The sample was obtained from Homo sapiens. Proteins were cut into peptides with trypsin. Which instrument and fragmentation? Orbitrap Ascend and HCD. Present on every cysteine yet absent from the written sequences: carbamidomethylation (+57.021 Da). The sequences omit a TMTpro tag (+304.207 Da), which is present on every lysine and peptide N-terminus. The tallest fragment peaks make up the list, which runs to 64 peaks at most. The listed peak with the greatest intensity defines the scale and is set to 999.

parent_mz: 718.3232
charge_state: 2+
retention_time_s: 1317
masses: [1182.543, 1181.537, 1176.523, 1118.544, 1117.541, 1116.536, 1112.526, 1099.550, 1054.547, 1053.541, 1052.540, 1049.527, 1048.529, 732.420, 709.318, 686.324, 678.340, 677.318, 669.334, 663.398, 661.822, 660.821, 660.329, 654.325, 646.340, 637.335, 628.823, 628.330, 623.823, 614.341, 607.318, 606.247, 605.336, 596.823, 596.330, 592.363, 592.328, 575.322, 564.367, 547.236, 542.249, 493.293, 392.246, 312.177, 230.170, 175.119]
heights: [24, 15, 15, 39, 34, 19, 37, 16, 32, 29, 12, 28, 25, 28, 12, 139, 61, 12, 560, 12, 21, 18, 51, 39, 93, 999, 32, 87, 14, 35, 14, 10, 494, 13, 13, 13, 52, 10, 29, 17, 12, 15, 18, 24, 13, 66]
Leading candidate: STVAS[Phospho]M[Oxidation]M[Oxidation]HR
Est. probability: 99%
Modifications: phosphorylation on S5, oxidation on M6 and oxidation on M7
Chemical formula: C48[13C]7H96N15[15N]2O21PS2
Calculated monoisotopic mass: 1434.6321 Da
Mass error: -0.2 ppm
Intensity explained: 28%
Bonds covered: 7 of 8
Observed mass: 1434.632 Da
Stretches of unproven order: none
Labelled peaks: {"175.119": "y1", "312.177": "y2", "606.247": "y4", "392.246": "b1", "493.293": "b2", "592.363": "b3", "663.398": "b4", "542.249": "y4-CH4SO", "732.420": "b5-H3PO4", "564.367": "a3", "669.334": "precursor-H3PO4++", "686.324": "precursor-CH4SO++", "709.318": "precursor-H2O++"}